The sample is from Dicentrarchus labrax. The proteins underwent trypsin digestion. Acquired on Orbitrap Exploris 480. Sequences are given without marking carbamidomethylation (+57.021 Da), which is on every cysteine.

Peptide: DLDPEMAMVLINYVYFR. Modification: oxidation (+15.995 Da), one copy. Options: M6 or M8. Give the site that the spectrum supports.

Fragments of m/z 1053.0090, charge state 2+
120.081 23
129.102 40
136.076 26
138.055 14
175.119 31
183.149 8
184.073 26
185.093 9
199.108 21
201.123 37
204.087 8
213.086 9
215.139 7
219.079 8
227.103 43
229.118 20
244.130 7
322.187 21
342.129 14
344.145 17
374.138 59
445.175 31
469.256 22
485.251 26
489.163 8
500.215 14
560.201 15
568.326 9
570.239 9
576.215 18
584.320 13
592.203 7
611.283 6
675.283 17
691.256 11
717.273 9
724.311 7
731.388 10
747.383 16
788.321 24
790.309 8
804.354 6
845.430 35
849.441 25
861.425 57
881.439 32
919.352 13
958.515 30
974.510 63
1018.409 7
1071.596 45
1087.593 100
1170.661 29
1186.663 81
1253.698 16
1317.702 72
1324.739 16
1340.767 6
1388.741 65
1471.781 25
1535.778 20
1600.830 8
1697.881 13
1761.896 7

Looking at b6 at 717.273, y10 at 1317.702 and y11 at 1388.741, the match is with M6, not with M8. So it is M6: DLDPEM[+15.9949]AMVLINYVYFR.

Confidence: firm
What each peak is: 120.081: immonium F; 136.076: immonium Y; 175.119: y1; 185.093: DP-CO internal; 199.108: PE-CO internal; 201.123: a2; 213.086: DP internal; 219.079: M[+15.9949]A internal; 227.103: PE internal; 229.118: b2; 322.187: y2; 342.129: DPE internal; 344.145: b3; 374.138: PEM[+15.9949] internal; 445.175: PEM[+15.9949]A internal; 485.251: y3; 489.163: DPEM[+15.9949] internal; 570.239: b5; 576.215: PEM[+15.9949]AM internal; 584.320: y4; 675.283: PEM[+15.9949]AMV internal; 717.273: b6; 724.311: b7-CH4SO; 747.383: y5; 849.441: y14-CH4SO++; 861.425: y6; 881.439: y14++; 919.352: b8; 974.510: y7; 1087.593: y8; 1186.663: y9; 1317.702: y10; 1388.741: y11; 1471.781: y12-CH4SO; 1535.778: y12; 1697.881: y14-CH4SO